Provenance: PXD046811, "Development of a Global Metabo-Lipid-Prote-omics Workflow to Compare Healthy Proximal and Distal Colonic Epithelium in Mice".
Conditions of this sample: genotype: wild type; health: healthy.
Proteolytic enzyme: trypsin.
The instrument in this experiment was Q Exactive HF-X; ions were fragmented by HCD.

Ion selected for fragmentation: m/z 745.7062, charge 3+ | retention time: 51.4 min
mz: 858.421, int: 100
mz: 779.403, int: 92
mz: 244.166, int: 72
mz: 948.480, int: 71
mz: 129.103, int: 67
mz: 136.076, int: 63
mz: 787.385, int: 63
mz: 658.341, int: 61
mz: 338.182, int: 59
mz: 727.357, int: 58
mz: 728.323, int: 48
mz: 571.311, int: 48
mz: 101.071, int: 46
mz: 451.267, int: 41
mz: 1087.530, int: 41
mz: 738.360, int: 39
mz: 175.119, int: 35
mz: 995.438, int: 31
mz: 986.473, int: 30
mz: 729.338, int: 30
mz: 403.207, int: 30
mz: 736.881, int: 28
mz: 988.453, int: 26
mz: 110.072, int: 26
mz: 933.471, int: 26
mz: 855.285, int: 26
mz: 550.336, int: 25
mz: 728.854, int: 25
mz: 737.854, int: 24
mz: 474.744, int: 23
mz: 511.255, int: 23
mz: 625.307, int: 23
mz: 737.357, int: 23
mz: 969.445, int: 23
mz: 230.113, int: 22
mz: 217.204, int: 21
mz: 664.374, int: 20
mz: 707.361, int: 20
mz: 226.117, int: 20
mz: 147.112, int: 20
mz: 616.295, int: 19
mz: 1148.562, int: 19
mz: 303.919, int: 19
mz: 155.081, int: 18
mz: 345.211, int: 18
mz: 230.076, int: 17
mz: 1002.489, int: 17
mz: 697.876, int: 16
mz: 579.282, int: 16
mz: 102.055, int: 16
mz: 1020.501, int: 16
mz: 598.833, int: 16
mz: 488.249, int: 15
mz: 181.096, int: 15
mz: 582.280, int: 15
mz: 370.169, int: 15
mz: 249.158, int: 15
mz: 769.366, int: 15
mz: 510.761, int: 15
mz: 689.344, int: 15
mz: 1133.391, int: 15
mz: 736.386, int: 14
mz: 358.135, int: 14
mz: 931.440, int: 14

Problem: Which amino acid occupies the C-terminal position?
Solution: K, lysine.

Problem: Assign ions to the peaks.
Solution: imm(Q) 101.071 | imm(E) 102.055 | imm(H) 110.072 | y1-H2O 129.103 | y1 147.112 | internal-PG 155.081 | internal-ND 230.076 | internal-QT 230.113 | y2 244.166 | b3 338.182 | y3 345.211 | internal-PGSQ 370.169 | b4 451.267 | b10 2+ 510.761 | b5 550.336 | y5 571.311 | b12-H2O 2+ 616.295 | b12 2+ 625.307 | y6 658.341 | b6 664.374 | b13 2+ 689.344 | y14 2+ 728.854 | y7-H2O 769.366 | b7 779.403 | y7 787.385 | y8 858.421 | b9 933.471 | y9-NH3 969.445 | y9 986.473 | b10-H2O 1002.489 | b10 1020.501 | y10 1087.530 | b11 1148.562

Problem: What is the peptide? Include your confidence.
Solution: SIHIVNDPGSQTQAESPETPK 90%

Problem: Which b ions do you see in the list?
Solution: b3, b4, b5, b6, b7, b9, b10, b11, b12 and b13.

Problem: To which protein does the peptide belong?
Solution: Mitotic interactor and substrate of PLK1 (Misp, Q9D279), residues 238 to 258.

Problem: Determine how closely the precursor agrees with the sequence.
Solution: By calculation the m/z is 745.7011, which means an error of +6.8 ppm.

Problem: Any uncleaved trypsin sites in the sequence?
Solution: Zero missed sites.